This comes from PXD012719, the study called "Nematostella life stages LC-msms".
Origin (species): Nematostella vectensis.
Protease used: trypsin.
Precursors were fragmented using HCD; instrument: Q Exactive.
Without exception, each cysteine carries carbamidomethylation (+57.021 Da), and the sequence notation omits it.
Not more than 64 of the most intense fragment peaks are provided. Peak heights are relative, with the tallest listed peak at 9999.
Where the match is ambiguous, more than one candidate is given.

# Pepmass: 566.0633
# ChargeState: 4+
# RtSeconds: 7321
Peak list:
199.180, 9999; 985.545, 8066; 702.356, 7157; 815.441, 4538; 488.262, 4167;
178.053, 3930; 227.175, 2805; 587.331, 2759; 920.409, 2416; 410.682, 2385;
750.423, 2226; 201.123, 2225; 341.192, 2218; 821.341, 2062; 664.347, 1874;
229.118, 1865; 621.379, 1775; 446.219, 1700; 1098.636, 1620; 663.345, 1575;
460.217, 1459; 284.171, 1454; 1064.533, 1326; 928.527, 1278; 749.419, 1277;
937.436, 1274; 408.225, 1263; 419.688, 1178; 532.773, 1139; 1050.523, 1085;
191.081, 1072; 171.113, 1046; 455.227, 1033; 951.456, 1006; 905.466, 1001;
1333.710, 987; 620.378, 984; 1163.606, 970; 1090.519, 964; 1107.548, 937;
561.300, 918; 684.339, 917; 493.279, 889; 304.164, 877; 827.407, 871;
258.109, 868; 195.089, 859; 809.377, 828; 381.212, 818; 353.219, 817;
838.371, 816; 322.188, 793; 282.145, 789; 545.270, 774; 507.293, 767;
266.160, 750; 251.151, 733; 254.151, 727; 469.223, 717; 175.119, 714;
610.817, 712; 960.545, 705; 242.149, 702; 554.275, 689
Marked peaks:
ion	m/z
y2 +HK	284.17
y3 +G	341.19
y4 +F	488.26
y5 +V	587.33
y6 +D	702.36
y7 +L	815.44
y7²⁺	408.23
y8 +L	928.53
y9 +G	985.55
y9²⁺	493.28
y10 +I	1098.64
b2 +LL	227.18
b9	1064.53
b9²⁺	532.77
b10 +V	1163.61
b12 +IG	1333.71
y2-H2O	266.16
a2	199.18
int(IG)	171.11
int(GH)	195.09
int(LS)	201.12
int(LD)	229.12
int(LQ)	242.15
int(QE)	258.11
int(VFG)	304.16
Peptide candidates:
- LLQELSHENVIGLLDVFGHK, probability 0.99
Monoisotopic mass: 2260.2216 Da
Intensity explained: 57%
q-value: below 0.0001
Measured neutral mass: 2260.224 Da
Order taken from the database: Q3-N9, H19-K20